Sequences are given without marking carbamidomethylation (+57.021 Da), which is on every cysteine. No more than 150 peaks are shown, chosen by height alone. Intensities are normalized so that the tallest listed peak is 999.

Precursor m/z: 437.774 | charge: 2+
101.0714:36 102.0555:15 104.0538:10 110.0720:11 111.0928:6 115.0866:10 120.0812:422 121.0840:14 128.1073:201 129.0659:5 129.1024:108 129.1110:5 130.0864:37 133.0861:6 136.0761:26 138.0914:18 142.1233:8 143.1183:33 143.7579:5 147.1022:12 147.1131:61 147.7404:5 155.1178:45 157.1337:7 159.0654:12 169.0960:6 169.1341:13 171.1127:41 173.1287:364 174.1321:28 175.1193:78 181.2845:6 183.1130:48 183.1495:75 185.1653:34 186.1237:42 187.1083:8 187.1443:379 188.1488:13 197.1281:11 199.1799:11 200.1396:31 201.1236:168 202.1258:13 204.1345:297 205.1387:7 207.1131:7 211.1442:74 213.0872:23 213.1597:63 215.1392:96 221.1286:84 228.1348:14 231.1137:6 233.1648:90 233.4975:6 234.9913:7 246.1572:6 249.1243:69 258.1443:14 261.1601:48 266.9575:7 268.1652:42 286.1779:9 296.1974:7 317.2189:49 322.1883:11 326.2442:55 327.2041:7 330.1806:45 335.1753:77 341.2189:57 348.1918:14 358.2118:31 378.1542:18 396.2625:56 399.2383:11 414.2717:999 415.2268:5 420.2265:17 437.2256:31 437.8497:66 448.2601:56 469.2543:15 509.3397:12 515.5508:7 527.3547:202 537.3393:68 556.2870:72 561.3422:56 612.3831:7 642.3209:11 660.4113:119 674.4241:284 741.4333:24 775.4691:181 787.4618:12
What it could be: {"VTFLPLGK": "99%"}
Formula: C43H71N9O10
Bond coverage: 7 of 7
Species: Trypanosoma brucei
Precursor neutral mass: 873.533 Da
Order taken from the database: none
Identified fragments:
120.0812 → imm F
121.0840 → imm F M+1
129.1024 → y1-H2O
130.0864 → y1-NH3
143.1183 → internal LG-CO
147.1131 → y1
171.1127 → internal LG
173.1287 → a2
174.1321 → a2 M+1
183.1130 → b2-H2O
183.1495 → internal LP-CO
186.1237 → y2-H2O
187.1083 → y2-NH3
201.1236 → b2
202.1258 → b2 M+1
204.1345 → y2
205.1387 → y2 M+1
211.1442 → internal LP
221.1286 → internal TF-CO
231.1137 → internal TF-H2O
233.1648 → internal FL-CO
249.1243 → internal TF
261.1601 → internal FL
268.1652 → internal PLG
317.2189 → y3
330.1806 → b3-H2O
348.1918 → b3
358.2118 → internal FLP
396.2625 → y4-H2O
414.2717 → y4
527.3547 → y5
674.4241 → y6
775.4691 → y7

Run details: Species sampled: Trypanosoma brucei. Recorded for this sample: material: cells; time: bloodstream form. Enzymatic digestion was performed using trypsin. Analysis was carried out on Q Exactive. The software merged each recognised isotope cluster into one peak at charge 1.